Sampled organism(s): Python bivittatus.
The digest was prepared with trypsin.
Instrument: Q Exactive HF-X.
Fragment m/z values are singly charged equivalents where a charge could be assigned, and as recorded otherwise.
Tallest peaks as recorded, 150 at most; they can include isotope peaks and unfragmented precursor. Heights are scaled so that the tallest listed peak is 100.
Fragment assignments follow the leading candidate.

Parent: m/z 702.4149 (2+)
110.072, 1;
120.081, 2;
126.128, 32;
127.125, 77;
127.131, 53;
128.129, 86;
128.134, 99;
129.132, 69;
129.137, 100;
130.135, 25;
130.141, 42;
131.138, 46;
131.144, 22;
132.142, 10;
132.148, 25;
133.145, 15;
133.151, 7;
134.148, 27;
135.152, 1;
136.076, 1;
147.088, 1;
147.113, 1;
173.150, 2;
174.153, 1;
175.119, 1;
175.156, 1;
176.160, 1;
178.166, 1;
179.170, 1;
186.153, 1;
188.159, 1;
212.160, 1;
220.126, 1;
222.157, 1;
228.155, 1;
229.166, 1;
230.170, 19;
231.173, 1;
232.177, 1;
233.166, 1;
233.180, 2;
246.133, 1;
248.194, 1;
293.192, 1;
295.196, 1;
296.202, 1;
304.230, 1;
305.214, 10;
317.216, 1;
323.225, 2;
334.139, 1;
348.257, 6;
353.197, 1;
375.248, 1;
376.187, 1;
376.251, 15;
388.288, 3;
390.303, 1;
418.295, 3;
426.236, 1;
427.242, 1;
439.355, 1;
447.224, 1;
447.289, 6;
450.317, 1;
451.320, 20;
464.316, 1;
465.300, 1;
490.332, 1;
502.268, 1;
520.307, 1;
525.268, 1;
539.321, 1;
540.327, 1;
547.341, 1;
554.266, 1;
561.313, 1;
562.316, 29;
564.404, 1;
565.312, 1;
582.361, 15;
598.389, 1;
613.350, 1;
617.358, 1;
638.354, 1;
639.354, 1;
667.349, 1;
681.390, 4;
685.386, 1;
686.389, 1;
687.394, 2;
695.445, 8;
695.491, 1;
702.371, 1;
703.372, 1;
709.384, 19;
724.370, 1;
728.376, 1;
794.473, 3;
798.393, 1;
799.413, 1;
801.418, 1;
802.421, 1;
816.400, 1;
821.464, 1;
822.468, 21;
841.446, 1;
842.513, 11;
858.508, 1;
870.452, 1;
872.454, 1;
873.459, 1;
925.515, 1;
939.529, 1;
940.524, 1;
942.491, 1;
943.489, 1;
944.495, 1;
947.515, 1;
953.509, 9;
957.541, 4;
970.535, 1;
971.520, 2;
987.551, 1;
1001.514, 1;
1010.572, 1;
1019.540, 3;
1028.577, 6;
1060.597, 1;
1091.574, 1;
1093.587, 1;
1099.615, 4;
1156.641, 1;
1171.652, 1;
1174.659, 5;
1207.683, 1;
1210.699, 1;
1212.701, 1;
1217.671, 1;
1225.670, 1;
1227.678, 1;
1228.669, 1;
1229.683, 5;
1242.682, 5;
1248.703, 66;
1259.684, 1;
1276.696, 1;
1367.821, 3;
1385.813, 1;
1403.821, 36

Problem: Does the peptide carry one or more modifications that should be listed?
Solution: Modified: yes (a TMTpro tag on the N-terminus and a TMTpro tag on K7).

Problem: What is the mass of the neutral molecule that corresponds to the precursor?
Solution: Mass (neutral) 1402.815 Da, computed as (m/z − 1.00728) × 2.

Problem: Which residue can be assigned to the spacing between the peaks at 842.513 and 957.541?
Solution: The residue mass of aspartate (D) is 115.027, which matches the gap of 115.028.

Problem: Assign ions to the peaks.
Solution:
451.320 y1
582.361 y2
695.445 y3
842.513 y4
957.541 y5
1028.577 y6
376.251 b1
447.289 b2
562.316 b3
709.384 b4
822.468 b5
953.509 b6
939.529 y5-H2O
1010.572 y6-H2O
348.257 a1
681.390 a4
794.473 a5
925.515 a6
1403.821 parent
334.139 internal-ADF
376.187 internal-DFL
447.224 internal-ADFL
120.081 Imm-F
305.214 whole tag
126.128 reporter ion
127.125 reporter ion
127.131 reporter ion
128.129 reporter ion
128.134 reporter ion
129.132 reporter ion
129.137 reporter ion
130.135 reporter ion
130.141 reporter ion
131.138 reporter ion
131.144 reporter ion
132.142 reporter ion
132.148 reporter ion
133.145 reporter ion
133.151 reporter ion
134.148 reporter ion
135.152 reporter ion

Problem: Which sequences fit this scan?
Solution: (tmtpro)-AADFLMK(tmtpro)
Certainty: 0.99

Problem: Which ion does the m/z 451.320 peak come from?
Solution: The signal at m/z 451.320 is annotated y1: the last residue (K), charge 1+.

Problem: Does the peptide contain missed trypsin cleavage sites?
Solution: No.

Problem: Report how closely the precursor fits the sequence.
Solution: The theoretical value, m/z 702.4143, yields a relative error of +0.9 ppm.

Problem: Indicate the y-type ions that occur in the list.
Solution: y1, y2, y3, y4, y5 and y6.